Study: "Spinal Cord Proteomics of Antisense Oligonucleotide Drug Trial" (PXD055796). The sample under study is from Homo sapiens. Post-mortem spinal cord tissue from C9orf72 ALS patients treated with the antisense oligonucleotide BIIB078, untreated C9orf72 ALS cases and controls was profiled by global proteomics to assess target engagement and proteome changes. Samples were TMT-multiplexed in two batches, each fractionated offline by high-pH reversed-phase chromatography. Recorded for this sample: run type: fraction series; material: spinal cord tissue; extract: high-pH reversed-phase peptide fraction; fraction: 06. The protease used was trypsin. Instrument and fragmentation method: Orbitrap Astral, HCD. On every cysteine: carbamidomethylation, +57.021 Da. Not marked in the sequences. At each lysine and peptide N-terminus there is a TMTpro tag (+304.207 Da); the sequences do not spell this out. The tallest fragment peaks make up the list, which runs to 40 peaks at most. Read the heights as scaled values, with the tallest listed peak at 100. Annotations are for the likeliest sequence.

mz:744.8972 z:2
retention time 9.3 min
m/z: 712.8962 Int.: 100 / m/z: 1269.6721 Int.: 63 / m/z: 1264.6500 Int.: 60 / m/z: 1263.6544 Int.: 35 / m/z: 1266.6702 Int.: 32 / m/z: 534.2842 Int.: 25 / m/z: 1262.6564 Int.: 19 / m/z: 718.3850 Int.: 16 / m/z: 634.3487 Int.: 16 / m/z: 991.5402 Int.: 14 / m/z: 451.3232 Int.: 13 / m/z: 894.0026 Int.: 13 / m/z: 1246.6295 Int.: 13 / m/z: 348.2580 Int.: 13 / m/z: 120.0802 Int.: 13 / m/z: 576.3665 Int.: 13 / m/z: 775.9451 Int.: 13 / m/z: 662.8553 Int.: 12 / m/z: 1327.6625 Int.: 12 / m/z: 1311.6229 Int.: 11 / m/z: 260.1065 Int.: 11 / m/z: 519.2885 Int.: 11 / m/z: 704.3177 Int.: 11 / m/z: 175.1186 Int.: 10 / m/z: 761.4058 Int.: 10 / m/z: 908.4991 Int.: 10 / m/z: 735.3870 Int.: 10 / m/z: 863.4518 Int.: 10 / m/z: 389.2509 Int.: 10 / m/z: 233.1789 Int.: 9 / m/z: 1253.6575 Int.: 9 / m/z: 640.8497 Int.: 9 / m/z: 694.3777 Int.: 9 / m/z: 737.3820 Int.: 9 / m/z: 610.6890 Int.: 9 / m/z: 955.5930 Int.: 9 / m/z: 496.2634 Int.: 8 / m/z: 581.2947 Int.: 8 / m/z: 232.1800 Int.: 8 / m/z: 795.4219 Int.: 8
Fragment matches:
mz,ion
175.1186,y1 +R
389.2509,y3 +IT
795.4219,y6 +MQF
908.4991,y7 +I
581.2947,b2 +EM(ox)
694.3777,b3 +I
519.2885,y4-NH3
991.5402,y8-CH4SO
712.8962,precursor-CH4SO++
120.0802,F immonium
Proposed sequence: EM(ox)IMQFITR 90%
Mods: oxidation on M2 | Elemental formula: C59[13C]7H110N14[15N]2O18S2 | Explained intensity: 28% | Cleavages seen: 4 of 8 | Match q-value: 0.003 | Species: Homo sapiens | Stretches of unproven order: E1-M2, M4-F6, I7-T8